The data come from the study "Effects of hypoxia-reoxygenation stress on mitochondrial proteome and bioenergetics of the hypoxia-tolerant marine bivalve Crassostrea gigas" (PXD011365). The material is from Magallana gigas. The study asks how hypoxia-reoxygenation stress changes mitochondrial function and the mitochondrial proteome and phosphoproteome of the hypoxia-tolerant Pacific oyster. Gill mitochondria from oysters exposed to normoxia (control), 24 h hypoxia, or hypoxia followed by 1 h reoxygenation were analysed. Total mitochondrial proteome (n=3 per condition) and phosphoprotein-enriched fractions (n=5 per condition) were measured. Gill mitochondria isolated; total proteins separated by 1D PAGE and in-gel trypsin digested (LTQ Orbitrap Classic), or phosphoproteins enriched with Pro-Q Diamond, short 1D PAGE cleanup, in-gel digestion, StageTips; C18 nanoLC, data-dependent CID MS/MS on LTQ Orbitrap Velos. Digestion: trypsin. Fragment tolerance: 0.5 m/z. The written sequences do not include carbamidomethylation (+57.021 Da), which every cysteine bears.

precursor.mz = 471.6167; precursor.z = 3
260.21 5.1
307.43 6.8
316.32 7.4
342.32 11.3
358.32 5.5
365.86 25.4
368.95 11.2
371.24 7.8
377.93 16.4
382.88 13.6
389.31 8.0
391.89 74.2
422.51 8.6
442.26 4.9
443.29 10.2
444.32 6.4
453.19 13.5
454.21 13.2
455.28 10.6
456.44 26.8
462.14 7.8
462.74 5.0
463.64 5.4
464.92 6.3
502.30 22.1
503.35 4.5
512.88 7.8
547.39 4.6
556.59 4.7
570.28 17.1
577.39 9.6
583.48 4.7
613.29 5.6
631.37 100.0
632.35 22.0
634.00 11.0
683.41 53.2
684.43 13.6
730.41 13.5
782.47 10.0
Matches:
#1 KNLVDLVELELK [high]
Modified residues: none | Molecular formula: C64H113N15O20 | Theoretical neutral mass: 1411.8286 Da | Error: -0.3 ppm | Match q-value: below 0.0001 | Taxon: Magallana gigas | Order taken from the database: K1-D5, L11-K12
Annotation: {"631.37": "y5", "391.89": "b7++", "683.41": "b6", "456.44": "b8++", "365.86": "y6++", "502.30": "y4", "632.35": "y5 isotope", "570.28": "b5", "382.88": "b7-H2O++", "684.43": "b6 isotope", "730.41": "y6", "342.32": "b6++", "634.00": "b11++ or y11-H2O++", "782.47": "b7", "422.51": "y7++", "389.31": "y3", "371.24": "y3-H2O", "512.88": "b9++", "316.32": "y5++", "613.29": "y5-H2O", "260.21": "y2", "503.35": "y4 isotope"}